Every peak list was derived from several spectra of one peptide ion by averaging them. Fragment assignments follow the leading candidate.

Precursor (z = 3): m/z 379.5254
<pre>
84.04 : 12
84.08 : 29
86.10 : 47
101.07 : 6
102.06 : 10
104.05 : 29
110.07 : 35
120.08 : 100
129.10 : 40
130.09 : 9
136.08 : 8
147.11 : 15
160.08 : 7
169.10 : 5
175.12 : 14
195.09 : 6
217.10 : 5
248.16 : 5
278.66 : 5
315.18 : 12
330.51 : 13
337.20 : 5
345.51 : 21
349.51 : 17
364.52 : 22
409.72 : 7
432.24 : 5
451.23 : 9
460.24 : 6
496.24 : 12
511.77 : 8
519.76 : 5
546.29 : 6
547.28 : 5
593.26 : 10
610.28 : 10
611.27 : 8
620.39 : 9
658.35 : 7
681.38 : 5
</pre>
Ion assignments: 147.11 -> y1, 129.10 -> y1-18, 130.09 -> y1-17, 84.08 -> imm. K-17, 86.10 -> imm. L/I, 104.05 -> imm. M
Putative IDs:
#1 MTDN(deam)NTALKK 0.30
#2 MTDNN(deam)TALKK 0.30
#3 anything else 0.40

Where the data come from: The specimen is from Escherichia coli. Ions fragmented via HCD.